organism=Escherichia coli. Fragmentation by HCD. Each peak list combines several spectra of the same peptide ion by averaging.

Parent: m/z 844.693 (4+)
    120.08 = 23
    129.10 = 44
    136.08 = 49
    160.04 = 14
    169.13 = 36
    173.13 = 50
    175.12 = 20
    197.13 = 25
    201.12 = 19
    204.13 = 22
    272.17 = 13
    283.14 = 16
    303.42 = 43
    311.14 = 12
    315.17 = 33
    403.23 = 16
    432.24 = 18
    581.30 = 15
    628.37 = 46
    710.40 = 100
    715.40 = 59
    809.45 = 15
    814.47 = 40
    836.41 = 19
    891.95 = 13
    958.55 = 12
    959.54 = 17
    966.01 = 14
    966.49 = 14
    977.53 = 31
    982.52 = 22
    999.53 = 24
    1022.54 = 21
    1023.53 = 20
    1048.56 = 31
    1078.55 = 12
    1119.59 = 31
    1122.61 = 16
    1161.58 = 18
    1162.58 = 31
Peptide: TVNFHTEEVM(+15.99)LDKITGKTPVAAYVSPVVEGK [probable]
Modified residues: oxidation on M10 | Intensity explained: 49% | Bonds covered: 9 of 30 | Order taken from the database: T1-V2, F4-V20, P26-V27, V28-E29, G30-K31
Peak labels:
imm. F	120.08
y1-H2O	129.10
imm. Y	136.08
internal-PV-CO	169.13
a2	173.13
internal-PV	197.13
b2	201.12
y2	204.13
b3	315.17
y4	432.24
y6	628.37
y7	715.40
y8	814.47
y9	977.53
y11	1119.59